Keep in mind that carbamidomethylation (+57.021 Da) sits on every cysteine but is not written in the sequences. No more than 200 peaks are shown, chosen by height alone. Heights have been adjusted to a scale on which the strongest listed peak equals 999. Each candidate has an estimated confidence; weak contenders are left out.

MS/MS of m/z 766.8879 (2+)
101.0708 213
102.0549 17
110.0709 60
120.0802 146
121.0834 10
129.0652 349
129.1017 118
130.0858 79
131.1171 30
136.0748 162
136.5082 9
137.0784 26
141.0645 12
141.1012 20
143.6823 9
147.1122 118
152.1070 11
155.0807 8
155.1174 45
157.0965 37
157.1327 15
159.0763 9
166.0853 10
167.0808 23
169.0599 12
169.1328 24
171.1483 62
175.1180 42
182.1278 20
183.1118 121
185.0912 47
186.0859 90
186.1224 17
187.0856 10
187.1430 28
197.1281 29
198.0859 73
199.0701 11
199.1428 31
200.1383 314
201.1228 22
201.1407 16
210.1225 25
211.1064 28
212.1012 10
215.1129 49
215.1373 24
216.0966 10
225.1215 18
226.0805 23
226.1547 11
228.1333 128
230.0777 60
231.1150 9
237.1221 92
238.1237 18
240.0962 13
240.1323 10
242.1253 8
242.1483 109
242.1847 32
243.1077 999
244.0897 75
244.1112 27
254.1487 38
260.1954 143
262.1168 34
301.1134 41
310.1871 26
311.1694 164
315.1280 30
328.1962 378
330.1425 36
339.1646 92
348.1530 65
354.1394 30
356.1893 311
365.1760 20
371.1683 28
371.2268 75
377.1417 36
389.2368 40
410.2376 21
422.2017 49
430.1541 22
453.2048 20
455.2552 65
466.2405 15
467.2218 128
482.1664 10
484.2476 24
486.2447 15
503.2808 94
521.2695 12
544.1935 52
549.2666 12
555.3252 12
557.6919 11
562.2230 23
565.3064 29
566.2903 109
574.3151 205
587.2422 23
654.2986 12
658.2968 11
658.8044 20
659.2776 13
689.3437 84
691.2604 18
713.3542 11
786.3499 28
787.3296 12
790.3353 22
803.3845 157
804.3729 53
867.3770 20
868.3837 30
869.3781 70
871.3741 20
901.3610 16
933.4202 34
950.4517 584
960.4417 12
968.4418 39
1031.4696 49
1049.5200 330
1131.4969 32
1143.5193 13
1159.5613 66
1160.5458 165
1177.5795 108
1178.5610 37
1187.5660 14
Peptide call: GANIQVFNDANELK, 0.99
Chemical formula: C66H105N19O23
Share of listed intensity explained: 72%
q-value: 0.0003
Neutral mass: 1531.761 Da
Peak identities:
* 101.0708 = a2
* 102.0549 = E immonium
* 120.0802 = F immonium
* 121.0834 = F immonium 13C
* 129.0652 = b2
* 129.1017 = y1-H2O
* 130.0858 = y1-NH3
* 147.1122 = y1
* 186.0859 = int AN
* 200.1383 = int NI-CO
* 201.1407 = int NI-CO 13C
* 215.1129 = a3
* 216.0966 = int NE-CO
* 226.0805 = b3-NH3
* 228.1333 = int NI
* 230.0777 = int ND
* 242.1483 = int IQ
* 242.1847 = y2-H2O
* 243.1077 = b3
* 244.0897 = int NE
* 244.1112 = b3 13C
* 260.1954 = y2
* 262.1168 = int FN
* 301.1134 = int NDA
* 315.1280 = int ANE
* 328.1962 = a4
* 339.1646 = b4-NH3
* 356.1893 = b4
* 371.2268 = y3-H2O
* 377.1417 = int FND
* 389.2368 = y3
* 430.1541 = int DANE
* 455.2552 = int NIQV
* 466.2405 = b5-H2O
* 467.2218 = b5-NH3
* 484.2476 = b5
* 503.2808 = y4
* 565.3064 = b6-H2O
* 566.2903 = b6-NH3
* 574.3151 = y5
* 689.3437 = y6
* 713.3542 = b7-NH3
* 803.3845 = y7
* 933.4202 = y8-NH3
* 950.4517 = y8
* 1049.5200 = y9
* 1159.5613 = y10-H2O
* 1160.5458 = y10-NH3
* 1177.5795 = y10

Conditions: Proteins were subjected to digestion with trypsin. MS/MS acquired on Q Exactive. Peaks come from MaxQuant's processed lists, in which most multiply charged fragments are given as 1+.